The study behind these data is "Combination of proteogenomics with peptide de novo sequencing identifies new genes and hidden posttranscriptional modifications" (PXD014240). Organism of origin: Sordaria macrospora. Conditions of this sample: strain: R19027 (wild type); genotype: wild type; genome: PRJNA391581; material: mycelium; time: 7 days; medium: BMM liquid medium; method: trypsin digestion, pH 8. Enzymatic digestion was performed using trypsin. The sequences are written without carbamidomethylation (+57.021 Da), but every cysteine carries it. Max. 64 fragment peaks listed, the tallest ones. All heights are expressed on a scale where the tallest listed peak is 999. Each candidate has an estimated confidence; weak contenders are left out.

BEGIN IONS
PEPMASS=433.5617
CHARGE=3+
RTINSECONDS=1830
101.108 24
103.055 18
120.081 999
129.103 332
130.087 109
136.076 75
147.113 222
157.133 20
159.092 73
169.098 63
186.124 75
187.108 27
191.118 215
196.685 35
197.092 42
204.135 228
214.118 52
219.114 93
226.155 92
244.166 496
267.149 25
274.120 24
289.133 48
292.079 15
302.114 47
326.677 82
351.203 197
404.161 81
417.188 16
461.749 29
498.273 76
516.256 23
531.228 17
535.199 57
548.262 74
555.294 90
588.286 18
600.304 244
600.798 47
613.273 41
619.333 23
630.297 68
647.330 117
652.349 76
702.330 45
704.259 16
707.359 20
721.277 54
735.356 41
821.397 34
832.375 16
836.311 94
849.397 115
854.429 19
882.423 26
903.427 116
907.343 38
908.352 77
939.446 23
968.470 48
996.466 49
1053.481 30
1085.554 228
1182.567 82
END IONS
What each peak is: 147.11: y1 +K, 204.14: y2 +G, 351.20: y3 +F, 498.27: y4 +F, 555.29: y5 +G, 652.35: y6 +P, 326.68: y6²⁺, 461.75: y8²⁺ +RN, 1085.55: y9 +Y, 600.30: y10²⁺ +N, 214.12: b2 +VN, 267.15: b4²⁺ +YR, 647.33: b5 +N, 129.10: y1-H2O, 130.09: y1-NH3, 187.11: y2-NH3, 1182.57: y10-NH3, 197.09: b2-NH3, 516.26: b4-NH3, 630.30: b5-NH3, 186.12: a2, 619.33: a5, 548.26: int. NYRN, 101.11: K immonium, 120.08: F immonium, 136.08: Y immonium
Sequence: VNYRNPGFFGK, 0.99
Formula: C61H87N17O15 | Monoisotopic mass: 1297.6568 Da | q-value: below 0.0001 | Taxon: Sordaria macrospora | Stretches of unproven order: none